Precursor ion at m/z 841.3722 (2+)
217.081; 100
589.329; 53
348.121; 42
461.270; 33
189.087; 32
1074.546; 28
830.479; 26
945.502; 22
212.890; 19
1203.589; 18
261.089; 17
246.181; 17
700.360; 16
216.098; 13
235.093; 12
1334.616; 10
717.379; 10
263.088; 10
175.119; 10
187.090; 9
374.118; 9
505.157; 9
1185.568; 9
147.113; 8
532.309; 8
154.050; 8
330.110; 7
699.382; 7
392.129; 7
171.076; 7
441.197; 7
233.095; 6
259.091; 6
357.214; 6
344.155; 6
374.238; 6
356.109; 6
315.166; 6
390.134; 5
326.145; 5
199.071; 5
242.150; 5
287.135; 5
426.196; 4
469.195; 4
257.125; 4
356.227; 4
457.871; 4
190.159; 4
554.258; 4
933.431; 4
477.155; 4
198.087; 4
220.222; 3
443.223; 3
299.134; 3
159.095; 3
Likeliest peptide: SEMMEEDLQGASQVK (99%)
Modified residues: none | Calculated mass: 1680.7335 Da | Error: -2.2 ppm | Intensity explained: 85% | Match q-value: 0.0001 | Observed mass: 1680.730 Da | Residues whose order the peaks leave open: S1-E2
Annotated peaks:
m/z 147.113: y1
m/z 189.087: a2
m/z 198.087: internal-SQ-18
m/z 199.071: b2-18
m/z 216.098: internal-SQ
m/z 217.081: b2
m/z 233.095: internal-EM-28
m/z 235.093: internal-MM-28
m/z 242.150: internal-LQ
m/z 246.181: y2
m/z 257.125: internal-QGA
m/z 259.091: internal-EE
m/z 261.089: internal-EM
m/z 263.088: internal-MM
m/z 287.135: internal-ASQ
m/z 315.166: internal-SQV
m/z 330.110: b3-18
m/z 344.155: internal-QGAS
m/z 348.121: b3
m/z 356.109: internal-EED-18
m/z 356.227: y3-18
m/z 357.214: y3-17
m/z 374.118: internal-EED
m/z 374.238: y3
m/z 390.134: internal-MEE
m/z 392.129: internal-EMM
m/z 461.270: y4
m/z 505.157: internal-MEED
m/z 532.309: y5
m/z 589.329: y6
m/z 699.382: y7-18
m/z 700.360: y7-17
m/z 717.379: y7
m/z 830.479: y8
m/z 945.502: y9
m/z 1074.546: y10
m/z 1185.568: y11-18
m/z 1203.589: y11
m/z 1334.616: y12

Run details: The sample material stems from Homo sapiens. Experimental condition: material: cells; extract: streptavidin pull-down of biotinylated proteins. Cleavage enzyme: trypsin. Instrument: Q Exactive HF. Note that fragments of known charge are reported as if singly charged.